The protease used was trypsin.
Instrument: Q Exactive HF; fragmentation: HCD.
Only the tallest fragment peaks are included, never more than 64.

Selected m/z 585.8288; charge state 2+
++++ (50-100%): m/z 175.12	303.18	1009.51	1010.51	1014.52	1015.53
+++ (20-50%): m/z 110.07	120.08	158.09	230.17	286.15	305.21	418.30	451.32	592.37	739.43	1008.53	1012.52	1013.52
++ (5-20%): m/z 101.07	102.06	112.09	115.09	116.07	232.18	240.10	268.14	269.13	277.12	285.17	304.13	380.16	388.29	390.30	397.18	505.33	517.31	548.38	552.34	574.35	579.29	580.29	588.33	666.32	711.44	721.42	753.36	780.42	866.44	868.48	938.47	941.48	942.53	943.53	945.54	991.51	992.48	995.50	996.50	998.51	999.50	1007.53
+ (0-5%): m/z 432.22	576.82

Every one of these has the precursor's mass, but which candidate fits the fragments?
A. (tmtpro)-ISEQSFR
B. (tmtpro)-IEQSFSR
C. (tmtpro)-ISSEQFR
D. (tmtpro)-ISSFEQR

(tmtpro)-ISSFEQR, labeled D. The b and y ions that match come to 5 for A, 3 for B, 7 for C and 11 for D.

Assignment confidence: 99%
Fragment assignments:
175.12 y1 +R
303.18 y2 +Q
432.22 y3 +E
579.29 y4 +F
666.32 y5 +S
753.36 y6 +S
418.30 b1 +(tmtpro)-I
505.33 b2 +S
592.37 b3 +S
739.43 b4 +F
868.48 b5 +E
158.09 y1-NH3
285.17 y2-H2O
286.15 y2-NH3
574.35 b3-H2O
721.42 b4-H2O
390.30 a1
711.44 a4
576.82 p-H2O 2+
101.07 Q immonium
102.06 E immonium
112.09 R-NH3 immonium
120.08 F immonium
305.21 whole tag